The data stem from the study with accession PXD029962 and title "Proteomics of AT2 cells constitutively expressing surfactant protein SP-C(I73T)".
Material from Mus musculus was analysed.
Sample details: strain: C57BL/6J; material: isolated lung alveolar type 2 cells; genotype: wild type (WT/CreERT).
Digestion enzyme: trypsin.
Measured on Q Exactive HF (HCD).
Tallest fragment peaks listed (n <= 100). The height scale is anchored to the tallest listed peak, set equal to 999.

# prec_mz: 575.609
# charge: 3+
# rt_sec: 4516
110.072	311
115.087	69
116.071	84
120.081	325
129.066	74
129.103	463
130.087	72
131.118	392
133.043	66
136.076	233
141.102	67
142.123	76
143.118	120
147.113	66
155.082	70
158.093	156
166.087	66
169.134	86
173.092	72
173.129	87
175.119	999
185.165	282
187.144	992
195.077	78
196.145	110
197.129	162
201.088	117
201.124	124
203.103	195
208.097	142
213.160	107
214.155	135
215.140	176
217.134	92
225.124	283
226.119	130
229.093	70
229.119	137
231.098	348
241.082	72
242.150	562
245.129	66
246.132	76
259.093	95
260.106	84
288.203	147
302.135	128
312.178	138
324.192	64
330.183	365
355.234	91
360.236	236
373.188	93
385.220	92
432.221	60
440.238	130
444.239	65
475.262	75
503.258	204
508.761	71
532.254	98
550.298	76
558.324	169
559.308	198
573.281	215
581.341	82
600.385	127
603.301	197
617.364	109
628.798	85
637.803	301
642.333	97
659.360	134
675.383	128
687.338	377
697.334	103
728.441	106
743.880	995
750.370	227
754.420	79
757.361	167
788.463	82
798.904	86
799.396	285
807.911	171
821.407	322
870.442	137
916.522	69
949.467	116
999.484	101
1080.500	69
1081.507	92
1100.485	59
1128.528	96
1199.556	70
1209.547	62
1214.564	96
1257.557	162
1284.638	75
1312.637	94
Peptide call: TLTEAEMQAFYQHR
Confidence: near certain
Modified residues: none | Chemical formula: C75H113N21O24S | Calculated mass: 1723.7988 Da | Explained intensity: 29% | From protein: Thioredoxin domain-containing protein 6 (Nme9, A0A1L1SUL6) | Residues: 196-209 | Precursor neutral mass: 1723.805 Da | Order not shown by the fragments: T1-L2, T3-A5
Ion assignments: 175.119 y1, 187.144 a2, 120.081 imm. F, 821.407 y6, 110.072 imm. H, 136.076 imm. Y, 750.370 y5, 603.301 y4, 215.140 b2, 197.129 b2-H2O, 158.093 y1-NH3, 312.178 y2, 440.238 y3, 302.135 int TEA, 949.467 y7, 1081.507 y8 isotope, 1080.500 y8, 1209.547 y9